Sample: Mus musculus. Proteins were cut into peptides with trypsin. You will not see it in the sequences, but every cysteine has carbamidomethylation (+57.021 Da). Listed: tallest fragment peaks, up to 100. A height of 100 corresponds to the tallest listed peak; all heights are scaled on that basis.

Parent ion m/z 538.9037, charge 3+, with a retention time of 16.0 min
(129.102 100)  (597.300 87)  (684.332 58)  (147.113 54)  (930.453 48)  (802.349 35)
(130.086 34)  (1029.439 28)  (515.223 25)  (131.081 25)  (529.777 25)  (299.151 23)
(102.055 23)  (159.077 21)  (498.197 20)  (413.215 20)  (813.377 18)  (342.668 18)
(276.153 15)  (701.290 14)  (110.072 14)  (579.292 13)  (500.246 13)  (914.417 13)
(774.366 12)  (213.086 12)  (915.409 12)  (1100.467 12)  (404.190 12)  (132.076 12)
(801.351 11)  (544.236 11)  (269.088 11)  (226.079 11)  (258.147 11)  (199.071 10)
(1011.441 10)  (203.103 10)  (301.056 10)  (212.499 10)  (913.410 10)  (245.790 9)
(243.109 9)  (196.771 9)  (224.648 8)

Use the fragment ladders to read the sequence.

Precursor: m/z 538.9037; charge: 3+; neutral mass: 1613.689 Da.

From a start of water plus a proton (19.018), the y ions read from the C-terminal end:
y1 147.113: +128.095 = K
y2 276.153: +129.040 = E
y3 413.215: +137.062 = H
y4 500.246: +87.031 = S
y5 597.300: +97.054 = P
y6 684.332: +87.032 = S
y7 813.377: +129.045 = E
y8 914.417: +101.040 = T
y9 1029.439: +115.022 = D
y10 1100.467: +71.028 = A
Step from the final y ion to the whole peptide (MH+): 514.23 = an unresolved gap

b series read N-terminus first; origin at a proton (1.007):
b2 159.077: +158.070 = a gap consistent with A + S, or G + T
b(n) 515.223: +356.146 = an unresolved gap
b(n) 701.290: +186.067 = a gap consistent with W, or A + D, or E + G

Partial sequence: [gap 158.070][gap 356.146]ADTESPSHEK.

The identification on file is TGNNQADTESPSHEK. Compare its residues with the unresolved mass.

158.070: TG, 158.069 by calculation
356.146: NNQ, 356.144 by calculation
Its calculated mass is 1613.692 Da, and the precursor gives 1613.689.

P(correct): 99%
Fragment annotation:
129.10	y1-H2O
597.30	y5
684.33	y6
147.11	y1
130.09	y1-NH3
1029.44	y9
515.22	b5
131.08	a2
299.15	y5 2+
102.06	imm(E)
159.08	b2
498.20	b5-NH3
413.22	y3
813.38	y7
342.67	y6 2+
276.15	y2
701.29	b7
110.07	imm(H)
579.29	y5-H2O
500.25	y4
914.42	y8
1100.47	y10
258.15	y2-H2O
1011.44	y9-H2O
243.11	int(NQ)